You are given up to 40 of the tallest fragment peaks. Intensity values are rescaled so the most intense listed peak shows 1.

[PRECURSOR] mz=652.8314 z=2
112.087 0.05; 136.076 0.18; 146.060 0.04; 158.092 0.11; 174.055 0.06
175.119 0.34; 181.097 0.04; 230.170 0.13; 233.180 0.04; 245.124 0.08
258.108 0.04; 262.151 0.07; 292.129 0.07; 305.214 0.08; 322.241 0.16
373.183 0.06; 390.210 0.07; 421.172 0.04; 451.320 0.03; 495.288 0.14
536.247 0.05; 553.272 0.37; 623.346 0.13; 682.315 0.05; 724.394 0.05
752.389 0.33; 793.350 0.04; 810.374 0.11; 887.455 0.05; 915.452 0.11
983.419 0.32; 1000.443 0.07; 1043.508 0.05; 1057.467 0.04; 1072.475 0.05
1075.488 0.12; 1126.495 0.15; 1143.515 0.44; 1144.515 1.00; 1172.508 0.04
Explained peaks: immonium R-NH3 at 112.087, immonium Y at 136.076, y1-NH3 at 158.092, y1 at 175.119, y2-NH3 at 245.124, internal QE at 258.108, y2 at 262.151, internal YQ at 292.129, intact tag at 305.214, y3-NH3 at 373.183, y3 at 390.210, internal QEY at 421.172, b1 at 495.288, y4-NH3 at 536.247, y4 at 553.272, b2 at 623.346, y5 at 682.315, a3 at 724.394, b3 at 752.389, y6-NH3 at 793.350, y6 at 810.374, a4 at 887.455, b4 at 915.452, b5 at 1043.508
Putative peptide: (tmtpro)-W(kyn)QEYQSR [strong]
Mods: a TMTpro tag on the N-terminus and oxidation to kynurenine on W1 | Formula: C51[13C]7H86N14[15N]2O18 | Monoisotopic mass: 1303.6482 Da | Bond coverage: 6 of 6 | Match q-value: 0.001 | Species: Mus musculus | Order taken from the database: none

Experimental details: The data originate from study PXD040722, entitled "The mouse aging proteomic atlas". Sample organism: Mus musculus. Sample conditions: strain: C57BL/6J; genotype: wild type; mixed in run: ages 6, 15, 24 and 30 months. Digestion protease: trypsin. MS instrument: Orbitrap Fusion Lumos.